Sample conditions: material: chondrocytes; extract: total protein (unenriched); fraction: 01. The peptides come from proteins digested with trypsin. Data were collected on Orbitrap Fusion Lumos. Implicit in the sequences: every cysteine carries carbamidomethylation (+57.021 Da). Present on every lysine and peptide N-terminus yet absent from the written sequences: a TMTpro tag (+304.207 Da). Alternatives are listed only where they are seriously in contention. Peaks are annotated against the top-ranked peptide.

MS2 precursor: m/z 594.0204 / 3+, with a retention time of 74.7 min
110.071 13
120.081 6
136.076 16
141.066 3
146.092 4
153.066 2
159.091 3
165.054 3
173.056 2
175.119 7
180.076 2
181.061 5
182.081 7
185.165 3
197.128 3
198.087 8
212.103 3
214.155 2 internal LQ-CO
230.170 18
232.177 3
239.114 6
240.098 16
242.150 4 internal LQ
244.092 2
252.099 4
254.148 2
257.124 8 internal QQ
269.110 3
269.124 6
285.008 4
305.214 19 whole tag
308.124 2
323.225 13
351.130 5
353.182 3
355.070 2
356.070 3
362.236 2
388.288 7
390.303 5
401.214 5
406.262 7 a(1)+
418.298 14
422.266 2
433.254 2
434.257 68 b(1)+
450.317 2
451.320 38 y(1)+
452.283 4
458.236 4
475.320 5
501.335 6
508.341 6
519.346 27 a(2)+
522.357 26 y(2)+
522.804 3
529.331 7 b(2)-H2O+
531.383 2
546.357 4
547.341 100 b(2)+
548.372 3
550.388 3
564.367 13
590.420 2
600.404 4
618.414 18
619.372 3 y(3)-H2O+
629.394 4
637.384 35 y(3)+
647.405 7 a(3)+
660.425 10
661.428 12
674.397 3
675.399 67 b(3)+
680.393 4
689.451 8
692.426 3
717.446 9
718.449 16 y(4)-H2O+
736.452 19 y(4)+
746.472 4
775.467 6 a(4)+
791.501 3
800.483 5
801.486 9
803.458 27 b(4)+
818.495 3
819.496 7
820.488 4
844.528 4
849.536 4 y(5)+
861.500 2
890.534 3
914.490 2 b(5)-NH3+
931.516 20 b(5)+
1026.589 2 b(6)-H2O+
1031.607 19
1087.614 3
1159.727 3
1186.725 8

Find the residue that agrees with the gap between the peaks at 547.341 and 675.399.
Gap: 128.058 | Match: glutamine (Q) | Residue mass: 128.059

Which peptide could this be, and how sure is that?
* ELQQQLVDAK - 0.99

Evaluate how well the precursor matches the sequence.
Theory gives m/z 594.0202; the error is then +0.4 ppm.

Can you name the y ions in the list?
y1, y2, y3, y4 and y5.

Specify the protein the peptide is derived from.
Gamma-taxilin (Txlng, Q8BHN1), residues 298 to 307.